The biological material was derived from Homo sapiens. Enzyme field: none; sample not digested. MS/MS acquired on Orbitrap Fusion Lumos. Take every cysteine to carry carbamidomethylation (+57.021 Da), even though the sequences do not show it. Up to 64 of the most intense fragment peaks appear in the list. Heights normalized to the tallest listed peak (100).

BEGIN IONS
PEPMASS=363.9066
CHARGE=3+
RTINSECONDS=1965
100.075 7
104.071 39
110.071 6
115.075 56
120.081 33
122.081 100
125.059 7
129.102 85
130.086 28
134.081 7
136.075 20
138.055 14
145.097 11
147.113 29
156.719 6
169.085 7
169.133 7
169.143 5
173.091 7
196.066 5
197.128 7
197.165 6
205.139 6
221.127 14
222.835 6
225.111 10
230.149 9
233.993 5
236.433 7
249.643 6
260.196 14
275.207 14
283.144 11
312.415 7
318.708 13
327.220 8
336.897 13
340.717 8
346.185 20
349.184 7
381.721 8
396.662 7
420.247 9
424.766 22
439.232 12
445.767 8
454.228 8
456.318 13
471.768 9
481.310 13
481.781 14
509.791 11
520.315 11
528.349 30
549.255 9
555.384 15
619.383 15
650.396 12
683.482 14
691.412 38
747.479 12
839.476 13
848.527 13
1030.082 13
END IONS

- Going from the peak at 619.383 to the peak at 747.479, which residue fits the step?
  Observed difference: 128.096. Matching residue: lysine (K). Residue mass: 128.095.

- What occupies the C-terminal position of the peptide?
  Lysine, i.e. K.

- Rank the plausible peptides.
  KITKVM(ox)LLK
Confidence in the match: very high

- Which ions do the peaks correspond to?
  y1-H2O at 129.102; y1-NH3 at 130.086; y1 at 147.113; y2 at 260.196; y7 2+ at 424.766; y4-CH4SO at 456.318; y8 2+ at 481.310; y4 at 520.315; y5-CH4SO at 555.384; y5 at 619.383; y6-CH4SO at 683.482; y6 at 747.479; y7 at 848.527

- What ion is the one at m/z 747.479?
  Ion y6 is the peak at m/z 747.479: the last 6 residues (KVMLLK), charge 1+.

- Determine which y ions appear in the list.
  y1, y2, y4, y5, y6, y7 and y8.